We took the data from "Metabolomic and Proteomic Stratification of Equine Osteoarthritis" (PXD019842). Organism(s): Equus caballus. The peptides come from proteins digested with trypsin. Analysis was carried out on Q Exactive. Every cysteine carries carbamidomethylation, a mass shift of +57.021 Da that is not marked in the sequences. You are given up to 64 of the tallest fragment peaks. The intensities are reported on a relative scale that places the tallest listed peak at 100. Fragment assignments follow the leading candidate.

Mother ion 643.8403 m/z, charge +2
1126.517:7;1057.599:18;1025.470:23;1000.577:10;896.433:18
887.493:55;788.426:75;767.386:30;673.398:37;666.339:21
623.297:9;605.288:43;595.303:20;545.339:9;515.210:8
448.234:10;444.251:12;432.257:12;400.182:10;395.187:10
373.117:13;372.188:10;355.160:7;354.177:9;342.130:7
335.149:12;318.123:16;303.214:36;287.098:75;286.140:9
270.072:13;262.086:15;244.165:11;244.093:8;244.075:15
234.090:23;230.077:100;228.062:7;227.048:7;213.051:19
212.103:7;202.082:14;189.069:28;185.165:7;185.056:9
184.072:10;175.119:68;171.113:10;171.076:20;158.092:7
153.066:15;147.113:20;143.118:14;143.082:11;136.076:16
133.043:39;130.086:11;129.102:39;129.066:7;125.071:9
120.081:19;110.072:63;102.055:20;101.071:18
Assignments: 175.119 y1 +R; 303.214 y2 +K; 432.257 y3 +E; 545.339 y4 +L; 673.398 y5 +Q; 788.426 y6 +D; 887.493 y7 +V; 444.251 y7(2+); 1000.577 y8 +L; 1057.599 y9 +G; 230.077 b2 +ND; 287.098 b3 +G; 400.182 b4 +L; 158.092 y1-17; 213.051 b2-17; 270.072 b3-17; 202.082 a2; 372.188 a4; 143.118 int GL-28; 171.113 int GL; 244.093 int DQ; 286.140 int DGL; 101.071 immonium Q; 102.055 immonium E
Candidate: NDGLVDQLEKR
How sure: secure, 99%
Modified residues: none; Chemical formula: C53H91N17O20; Calculated monoisotopic mass: 1285.6626 Da; Share of listed intensity explained: 49%; Bonds covered: 9 of 10; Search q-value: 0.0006